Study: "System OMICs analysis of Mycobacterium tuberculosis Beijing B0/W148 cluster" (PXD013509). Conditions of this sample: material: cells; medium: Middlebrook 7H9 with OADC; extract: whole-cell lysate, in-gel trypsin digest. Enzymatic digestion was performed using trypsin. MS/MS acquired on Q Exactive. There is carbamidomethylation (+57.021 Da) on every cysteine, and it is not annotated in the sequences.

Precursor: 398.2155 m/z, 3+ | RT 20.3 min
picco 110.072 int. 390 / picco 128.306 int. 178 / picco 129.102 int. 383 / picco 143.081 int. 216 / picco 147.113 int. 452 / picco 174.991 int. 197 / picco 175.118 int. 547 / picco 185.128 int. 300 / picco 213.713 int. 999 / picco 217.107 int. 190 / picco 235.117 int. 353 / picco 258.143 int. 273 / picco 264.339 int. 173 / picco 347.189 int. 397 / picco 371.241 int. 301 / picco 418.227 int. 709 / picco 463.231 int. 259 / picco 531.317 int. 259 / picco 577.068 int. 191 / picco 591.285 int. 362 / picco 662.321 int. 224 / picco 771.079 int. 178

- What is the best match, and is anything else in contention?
  #1 HPIDAGALAAEK	99%

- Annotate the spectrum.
  110.072,imm H
129.102,y1-H2O+
143.081,int(AA)
147.113,y1+
185.128,int(AL)
217.107,b2-H2O+
235.117,b2+
258.143,y2-H2O+
347.189,y3+
418.227,y4+
463.231,b4+
531.317,y5+
591.285,b6+
662.321,b7+